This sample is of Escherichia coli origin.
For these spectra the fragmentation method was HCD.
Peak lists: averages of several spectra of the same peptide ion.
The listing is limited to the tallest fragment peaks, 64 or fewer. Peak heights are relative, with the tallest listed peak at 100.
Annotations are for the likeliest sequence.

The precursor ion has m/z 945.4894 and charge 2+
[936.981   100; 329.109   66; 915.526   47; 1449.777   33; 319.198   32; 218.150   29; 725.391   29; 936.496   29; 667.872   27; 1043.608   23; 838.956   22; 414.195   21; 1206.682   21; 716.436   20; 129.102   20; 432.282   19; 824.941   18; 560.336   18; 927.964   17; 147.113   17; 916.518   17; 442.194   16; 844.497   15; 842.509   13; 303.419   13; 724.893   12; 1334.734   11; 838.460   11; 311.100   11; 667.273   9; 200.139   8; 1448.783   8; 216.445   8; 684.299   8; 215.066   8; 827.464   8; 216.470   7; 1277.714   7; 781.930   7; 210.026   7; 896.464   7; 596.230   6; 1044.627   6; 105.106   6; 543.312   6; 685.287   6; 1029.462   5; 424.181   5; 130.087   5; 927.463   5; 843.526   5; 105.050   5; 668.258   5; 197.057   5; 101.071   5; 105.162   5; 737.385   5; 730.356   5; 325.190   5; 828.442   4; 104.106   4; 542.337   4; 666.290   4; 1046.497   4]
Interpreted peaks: 147.11 = y(1) +K | 218.15 = y(2) +A | 319.20 = y(3) +T | 432.28 = y(4) +L | 560.34 = y(5) +Q | 716.44 = y(7) +GV | 844.50 = y(8) +Q | 915.53 = y(9) +A | 1043.61 = y(10) +K | 1206.68 = y(11) +Y | 1277.71 = y(12) +A | 1334.73 = y(13) +G | 667.87 = y(13)++ | 1448.78 = y(14) +N | 724.89 = y(14)++ | 838.46 = y(16)++ +NI | 215.07 = b(2) +(+42.01)-GD | 329.11 = b(3) +N | 442.19 = b(4) +I | 684.30 = b(7) +NGA | 1046.50 = b(10) +YKA | 129.10 = y(1)-H2O | 130.09 = y(1)-NH3 | 200.14 = y(2)-H2O | 542.34 = y(5)-H2O | 543.31 = y(5)-NH3 | 827.46 = y(8)-NH3 | 197.06 = b(2)-H2O | 311.10 = b(3)-H2O | 424.18 = b(4)-H2O | 596.23 = b(6)-NH3 | 666.29 = b(7)-H2O | 667.27 = b(7)-NH3 | 1029.46 = b(10)-NH3 | 414.20 = a(4) | 936.50 = precursor-H2O++ | 936.98 = precursor-NH3++ | 101.07 = Imm-Q | 916.52 = y(9) 13C | 1044.63 = y(10) 13C
Candidates, best first:
  (+42.01)-GDNINGAYKAQGVQLTAK: secure
PTMs: acetylation on the N-terminus; Molecular formula: C81H132N24O28; Monoisotopic mass: 1888.9643 Da; Matched intensity: 74%